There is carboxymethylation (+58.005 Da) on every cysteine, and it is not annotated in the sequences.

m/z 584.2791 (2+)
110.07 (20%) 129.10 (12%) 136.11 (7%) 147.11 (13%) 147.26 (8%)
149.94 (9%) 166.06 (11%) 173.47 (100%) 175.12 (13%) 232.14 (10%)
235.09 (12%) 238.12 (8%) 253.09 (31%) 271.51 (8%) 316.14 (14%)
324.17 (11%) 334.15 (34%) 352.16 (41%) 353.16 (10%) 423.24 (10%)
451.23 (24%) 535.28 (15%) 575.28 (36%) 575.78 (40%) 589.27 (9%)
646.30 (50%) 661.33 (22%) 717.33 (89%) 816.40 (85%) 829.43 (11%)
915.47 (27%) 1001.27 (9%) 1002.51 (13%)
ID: [Formyl]-HSVVAGGGGGEGR
Confidence: 90%
Modifications: formylation on the N-terminus
Molecular formula: C46H74N18O18
Protein's organism: Homo sapiens
Measured neutral mass: 1166.544 Da
Order taken from the database: G7-E11
Peaks accounted for: 175.12 = y1, 232.14 = y2, 589.27 = y7, 646.30 = y8, 717.33 = y9, 816.40 = y10, 915.47 = y11, 1002.51 = y12, 166.06 = b1, 253.09 = b2, 352.16 = b3, 451.23 = b4, 235.09 = b2-H2O, 334.15 = b3-H2O, 324.17 = a3, 423.24 = a4, 575.28 = precursor-H2O^2, 110.07 = Imm-H, 575.78 = precursor-H2O^2 iso1

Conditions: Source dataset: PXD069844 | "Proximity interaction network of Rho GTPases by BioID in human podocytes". The sample was sourced from Homo sapiens. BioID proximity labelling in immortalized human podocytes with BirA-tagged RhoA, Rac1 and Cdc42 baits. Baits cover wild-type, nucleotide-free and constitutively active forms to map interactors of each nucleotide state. Sample details: material: immortalized podocytes, streptavidin pulldown; treatment: BioID bait Cdc42; genotype: wild type. Digest: trypsin. Spectra were acquired on Orbitrap Fusion.